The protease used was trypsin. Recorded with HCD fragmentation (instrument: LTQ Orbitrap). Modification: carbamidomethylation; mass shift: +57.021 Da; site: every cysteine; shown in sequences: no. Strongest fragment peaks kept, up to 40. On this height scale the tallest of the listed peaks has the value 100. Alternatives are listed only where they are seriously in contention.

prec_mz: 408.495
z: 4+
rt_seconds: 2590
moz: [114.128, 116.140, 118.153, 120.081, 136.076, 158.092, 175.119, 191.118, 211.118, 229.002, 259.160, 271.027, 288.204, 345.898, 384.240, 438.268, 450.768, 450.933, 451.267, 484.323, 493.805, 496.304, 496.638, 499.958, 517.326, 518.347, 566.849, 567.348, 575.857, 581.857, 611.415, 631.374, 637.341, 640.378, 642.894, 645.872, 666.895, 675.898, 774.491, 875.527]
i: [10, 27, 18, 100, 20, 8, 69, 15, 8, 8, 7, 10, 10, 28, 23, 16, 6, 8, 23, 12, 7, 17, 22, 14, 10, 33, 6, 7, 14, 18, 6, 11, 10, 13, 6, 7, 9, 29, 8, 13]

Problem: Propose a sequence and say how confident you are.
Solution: (me2+4)-TFAEDK(me2+4)TYK(me2+4)YIR
Assignment confidence: very likely, 90%

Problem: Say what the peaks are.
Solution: immonium F at 120.081 | immonium Y at 136.076 | y1-NH3 at 158.092 | y1 at 175.119 | y2 at 288.204 | y7+++ at 345.898 | y8+++ at 384.240 | y6++ at 438.268 | y10+++ at 450.933 | y3 at 451.267 | y11+++ at 499.958 | y7++ at 518.347 | y8-H2O++ at 566.849 | y8-NH3++ at 567.348 | y8++ at 575.857 | y4 at 611.415 | y9-H2O++ at 631.374 | y9++ at 640.378 | y10-H2O++ at 666.895 | y10++ at 675.898 | y6 at 875.527

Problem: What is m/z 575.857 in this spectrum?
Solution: m/z 575.857 is identified as y8++, representing the last 8 residues (DKTYKYIR), charge 2+.